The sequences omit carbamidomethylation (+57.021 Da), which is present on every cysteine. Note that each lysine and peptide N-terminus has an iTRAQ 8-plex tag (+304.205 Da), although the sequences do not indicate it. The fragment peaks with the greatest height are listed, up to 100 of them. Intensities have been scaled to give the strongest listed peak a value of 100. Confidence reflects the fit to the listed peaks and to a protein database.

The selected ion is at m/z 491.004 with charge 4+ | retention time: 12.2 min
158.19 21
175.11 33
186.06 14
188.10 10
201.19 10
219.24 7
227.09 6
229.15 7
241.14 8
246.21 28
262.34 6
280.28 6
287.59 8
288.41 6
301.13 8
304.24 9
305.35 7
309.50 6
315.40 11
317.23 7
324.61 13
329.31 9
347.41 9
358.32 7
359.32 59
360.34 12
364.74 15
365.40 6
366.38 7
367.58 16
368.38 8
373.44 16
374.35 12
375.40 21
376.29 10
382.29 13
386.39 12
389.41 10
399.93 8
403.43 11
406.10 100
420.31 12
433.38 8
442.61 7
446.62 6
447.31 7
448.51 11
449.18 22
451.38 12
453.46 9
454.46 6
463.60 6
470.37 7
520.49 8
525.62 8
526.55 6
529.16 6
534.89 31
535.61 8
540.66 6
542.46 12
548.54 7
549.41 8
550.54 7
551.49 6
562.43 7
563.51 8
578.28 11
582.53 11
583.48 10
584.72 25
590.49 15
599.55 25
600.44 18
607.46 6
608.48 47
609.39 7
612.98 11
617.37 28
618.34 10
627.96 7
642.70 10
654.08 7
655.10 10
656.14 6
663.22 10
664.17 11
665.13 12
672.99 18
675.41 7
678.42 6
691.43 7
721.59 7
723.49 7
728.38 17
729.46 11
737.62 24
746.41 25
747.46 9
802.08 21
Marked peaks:
175.11 y1
246.21 y2
359.32 y3
617.37 y5
746.41 y6
608.48 b7²⁺
406.10 b7³⁺
737.62 b9²⁺
802.08 b10²⁺
534.89 b10³⁺
229.15 y2-NH3
433.38 a1
672.99 y11²⁺ or b8²⁺
360.34 y3 M+1
618.34 y5 M+1
747.46 y6 M+1
Call: RRQPEEDEEELAR
Match probability: 0.99
Matched intensity: 36%; Protein match: AP-3 complex subunit delta-1 (Ap3d1, F7F0K5); Protein positions: 655-667; Order not shown by the fragments: R1-D7

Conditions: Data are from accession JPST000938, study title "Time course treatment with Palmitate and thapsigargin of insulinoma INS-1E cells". The specimen is from Rattus rattus. Sample conditions: material: INS-1E insulinoma cells; strain: INS-1E. Peptides were produced with trypsin as the protease. Fragmentation by CID; spectra measured on LTQ Orbitrap Velos. The fragment scans are low resolution (about ±0.5 m/z).